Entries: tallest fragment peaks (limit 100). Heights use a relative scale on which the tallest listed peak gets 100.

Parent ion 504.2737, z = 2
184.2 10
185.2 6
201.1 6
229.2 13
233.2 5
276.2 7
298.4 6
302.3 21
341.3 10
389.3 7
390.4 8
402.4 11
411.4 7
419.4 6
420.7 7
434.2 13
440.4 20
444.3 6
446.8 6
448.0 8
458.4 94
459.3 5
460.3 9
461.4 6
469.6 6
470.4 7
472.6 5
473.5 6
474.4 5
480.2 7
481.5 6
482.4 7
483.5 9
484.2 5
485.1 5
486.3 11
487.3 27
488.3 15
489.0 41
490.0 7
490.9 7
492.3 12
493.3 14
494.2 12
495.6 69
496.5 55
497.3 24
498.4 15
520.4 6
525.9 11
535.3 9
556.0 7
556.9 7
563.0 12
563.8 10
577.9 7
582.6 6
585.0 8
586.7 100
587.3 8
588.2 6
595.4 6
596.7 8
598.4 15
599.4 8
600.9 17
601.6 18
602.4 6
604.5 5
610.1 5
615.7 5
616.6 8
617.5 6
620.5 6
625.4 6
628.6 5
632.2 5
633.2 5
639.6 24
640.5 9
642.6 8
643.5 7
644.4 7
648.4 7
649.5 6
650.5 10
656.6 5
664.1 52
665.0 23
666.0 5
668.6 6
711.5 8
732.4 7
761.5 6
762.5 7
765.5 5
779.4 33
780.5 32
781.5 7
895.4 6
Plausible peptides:
#1 LDYQVLEK: high
Molecular formula: C46H74N10O15 | Calculated mass: 1006.5335 Da | Mass error: -0.7 ppm | Intensity explained: 14% | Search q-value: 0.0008 | Organism: Magallana gigas | Observed mass: 1006.533 Da | Order not fixed by the main ion series: Y3-V5, E7-K8
Annotation: 201.1 = a2; 229.2 = b2; 276.2 = y2; 389.3 = y3; 448.0 = y7++; 470.4 = y4-H2O; 495.6 = p-H2O++; 598.4 = y5-H2O; 732.4 = b6; 761.5 = y6-H2O; 779.4 = y6

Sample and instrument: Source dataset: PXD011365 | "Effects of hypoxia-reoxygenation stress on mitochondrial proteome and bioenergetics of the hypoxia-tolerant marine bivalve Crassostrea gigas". The sample was sourced from Magallana gigas. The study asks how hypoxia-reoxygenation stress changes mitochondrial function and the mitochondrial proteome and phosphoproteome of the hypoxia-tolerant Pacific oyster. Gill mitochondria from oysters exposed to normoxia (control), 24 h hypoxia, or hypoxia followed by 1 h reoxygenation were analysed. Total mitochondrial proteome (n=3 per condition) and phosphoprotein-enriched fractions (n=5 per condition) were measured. Experimental condition: material: gill mitochondria; extract: phosphoprotein-enriched mitochondrial proteins. Digestion enzyme: trypsin. Fragment m/z values are accurate only to about 0.5.